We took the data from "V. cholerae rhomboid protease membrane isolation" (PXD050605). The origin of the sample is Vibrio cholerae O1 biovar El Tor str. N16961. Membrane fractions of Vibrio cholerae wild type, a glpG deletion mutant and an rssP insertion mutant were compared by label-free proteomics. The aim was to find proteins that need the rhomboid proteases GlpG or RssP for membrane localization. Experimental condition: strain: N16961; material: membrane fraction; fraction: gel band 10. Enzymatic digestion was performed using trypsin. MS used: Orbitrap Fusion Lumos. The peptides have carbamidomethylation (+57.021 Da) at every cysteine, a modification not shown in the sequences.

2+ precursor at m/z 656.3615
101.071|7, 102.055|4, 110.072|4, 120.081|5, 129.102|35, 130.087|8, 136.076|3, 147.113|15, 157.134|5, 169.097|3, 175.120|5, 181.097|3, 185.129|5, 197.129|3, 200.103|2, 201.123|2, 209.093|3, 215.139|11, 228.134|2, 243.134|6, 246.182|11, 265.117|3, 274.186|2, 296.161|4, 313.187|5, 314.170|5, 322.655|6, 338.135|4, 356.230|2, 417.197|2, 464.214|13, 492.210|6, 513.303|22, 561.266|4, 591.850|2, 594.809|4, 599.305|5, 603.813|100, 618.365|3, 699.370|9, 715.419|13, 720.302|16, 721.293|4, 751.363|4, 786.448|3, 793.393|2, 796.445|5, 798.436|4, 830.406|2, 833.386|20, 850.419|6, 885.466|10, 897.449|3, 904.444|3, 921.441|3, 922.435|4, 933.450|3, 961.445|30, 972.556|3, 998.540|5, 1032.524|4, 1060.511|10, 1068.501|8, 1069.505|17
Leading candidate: EIALSVGEPPATK
Reliability: almost certain, 99%
Modified residues: none
Chemical formula: C58H98N14O20
Mass error: +0.2 ppm
Backbone bonds with an ion: 7 of 12
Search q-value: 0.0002
Protein match: Flagellum-specific ATP synthase (VC_2130, Q9KQ71)
Order not fixed by the main ion series: E1-I2, G7-E8, P9-T12
Fragment annotation:
mz,ion
102.055,a1
129.102,y1-18
130.087,y1-17
147.113,y1
215.139,a2
243.134,b2
296.161,b3-18
314.170,b3
513.303,y5
699.370,y7
798.436,y8
885.466,y9
998.540,y10